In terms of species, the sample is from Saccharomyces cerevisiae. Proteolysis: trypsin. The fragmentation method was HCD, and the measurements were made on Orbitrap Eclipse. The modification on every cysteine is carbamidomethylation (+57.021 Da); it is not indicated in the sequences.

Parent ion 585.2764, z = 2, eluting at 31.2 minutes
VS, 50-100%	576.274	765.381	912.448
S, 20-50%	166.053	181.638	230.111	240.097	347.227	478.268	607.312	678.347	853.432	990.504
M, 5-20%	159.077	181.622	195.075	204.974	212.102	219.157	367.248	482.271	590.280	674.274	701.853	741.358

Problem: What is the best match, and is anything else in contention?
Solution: QEFSAEMSLK
Assignment confidence: 99%

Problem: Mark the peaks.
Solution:
y3: 347.227
y4: 478.268
y5: 607.312
y6: 678.347
y7: 765.381
y8: 912.448
y5-NH3: 590.280
b2-H2O: 240.097
b6-H2O: 674.274
a2: 230.111
parent-H2O(2+): 576.274
int SA: 159.077

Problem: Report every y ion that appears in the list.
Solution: y3, y4, y5, y6, y7 and y8.

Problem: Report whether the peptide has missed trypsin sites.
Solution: None.

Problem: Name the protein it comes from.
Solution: Protein MLP1 (MLP1, Q02455), residues 290 to 299.

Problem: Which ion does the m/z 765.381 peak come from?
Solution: That's y7 at m/z 765.381, in other words the last 7 residues (SAEMSLK), charge 1+.